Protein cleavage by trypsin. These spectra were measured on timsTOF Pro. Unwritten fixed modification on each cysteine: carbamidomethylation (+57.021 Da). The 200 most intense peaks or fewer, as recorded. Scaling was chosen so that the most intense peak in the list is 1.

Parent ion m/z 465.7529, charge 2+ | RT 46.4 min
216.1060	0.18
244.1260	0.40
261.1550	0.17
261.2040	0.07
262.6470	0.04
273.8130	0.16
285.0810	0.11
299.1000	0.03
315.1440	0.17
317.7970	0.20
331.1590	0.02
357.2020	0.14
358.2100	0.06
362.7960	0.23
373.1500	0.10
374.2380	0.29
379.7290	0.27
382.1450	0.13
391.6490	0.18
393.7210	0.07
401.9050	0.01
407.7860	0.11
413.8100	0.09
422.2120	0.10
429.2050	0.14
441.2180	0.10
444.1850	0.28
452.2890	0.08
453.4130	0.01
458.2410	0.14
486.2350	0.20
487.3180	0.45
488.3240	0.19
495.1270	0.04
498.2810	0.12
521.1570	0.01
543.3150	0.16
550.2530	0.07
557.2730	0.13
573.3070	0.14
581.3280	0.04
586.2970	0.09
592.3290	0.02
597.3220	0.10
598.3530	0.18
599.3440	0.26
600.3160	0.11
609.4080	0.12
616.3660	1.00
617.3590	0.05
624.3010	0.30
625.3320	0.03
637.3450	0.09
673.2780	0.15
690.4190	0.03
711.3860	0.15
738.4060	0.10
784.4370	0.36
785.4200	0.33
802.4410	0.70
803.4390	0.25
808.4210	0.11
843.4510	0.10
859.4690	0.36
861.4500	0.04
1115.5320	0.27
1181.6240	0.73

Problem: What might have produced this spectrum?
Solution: AGWELLNK
Certainty: 0.99

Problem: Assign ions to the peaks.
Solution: y2-NH3 (244.1260) | y2 (261.1550) | b3 (315.1440) | internal-GWE (373.1500) | y3 (374.2380) | b4 (444.1850) | internal-GWEL (486.2350) | y4 (487.3180) | y4 13C (488.3240) | b5 (557.2730) | y5-H2O (598.3530) | y5-NH3 (599.3440) | y5 (616.3660) | y6-H2O (784.4370) | y6-NH3 (785.4200) | y6 (802.4410) | y6 13C (803.4390) | y7 (859.4690)

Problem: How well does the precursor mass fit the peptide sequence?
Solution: Calculation gives m/z 465.7558, hence an error of -6.2 ppm.

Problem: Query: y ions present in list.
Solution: y2, y3, y4, y5, y6 and y7.